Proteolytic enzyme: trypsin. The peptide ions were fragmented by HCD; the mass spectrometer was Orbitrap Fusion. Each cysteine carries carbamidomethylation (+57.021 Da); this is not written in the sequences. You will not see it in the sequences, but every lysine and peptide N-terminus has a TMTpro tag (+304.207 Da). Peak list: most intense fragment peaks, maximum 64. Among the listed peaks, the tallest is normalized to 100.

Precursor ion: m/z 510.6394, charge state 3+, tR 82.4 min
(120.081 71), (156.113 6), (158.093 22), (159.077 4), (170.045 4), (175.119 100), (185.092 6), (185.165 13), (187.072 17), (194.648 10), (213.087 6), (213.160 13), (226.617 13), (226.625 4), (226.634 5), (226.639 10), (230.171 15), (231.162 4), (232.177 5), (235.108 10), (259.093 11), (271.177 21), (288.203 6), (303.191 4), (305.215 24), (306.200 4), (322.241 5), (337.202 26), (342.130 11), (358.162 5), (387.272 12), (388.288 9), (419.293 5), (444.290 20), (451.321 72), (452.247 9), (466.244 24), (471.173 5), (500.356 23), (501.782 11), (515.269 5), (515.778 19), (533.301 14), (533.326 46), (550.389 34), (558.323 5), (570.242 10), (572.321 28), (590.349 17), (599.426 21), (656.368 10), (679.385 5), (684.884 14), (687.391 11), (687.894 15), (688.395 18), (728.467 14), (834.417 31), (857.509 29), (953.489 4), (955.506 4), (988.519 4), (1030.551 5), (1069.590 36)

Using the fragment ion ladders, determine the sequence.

Precursor neutral mass is 1528.896 Da (m/z 510.6394, charge state 3+).

In the y series, reading runs from the C-terminus and begins at water plus a proton (19.018):
y1 175.119: +156.101 = R
y2 288.203: +113.084 = L/I
y3 387.272: +99.069 = V
y4 500.356: +113.084 = L/I
y5 599.426: +99.070 = V
y6 728.467: +129.041 = E
y7 857.509: +129.042 = E
y9 1069.590: +212.081 = a mass that would fit D + P
Remaining mass between the last y ion and MH+: 460.31 = R with the terminal +304.21

That gives R<212.081>EEVLVLR; these steps do not settle the rest. L stands for leucine or isoleucine, which have the same mass.

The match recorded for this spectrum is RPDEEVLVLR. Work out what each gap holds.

PD accounts for the 212.081 gap (calc. 212.080).
The whole peptide comes to 1528.890 Da, against 1528.896 measured.

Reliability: near certain, 99%
Ion assignments:
175.12: y1
288.20: y2
387.27: y3
500.36: y4
599.43: y5
728.47: y6
857.51: y7
1069.59: y9
231.16: b1^2
337.20: b3^2
466.24: b5^2
1030.55: b6
515.78: b6^2
572.32: b7^2
158.09: y1-NH3
271.18: y2-NH3
955.51: y8-NH3
656.37: b3-NH3
342.13: internal PDE
358.16: internal EEV
471.17: internal PDEE
570.24: internal PDEEV
305.22: tag ion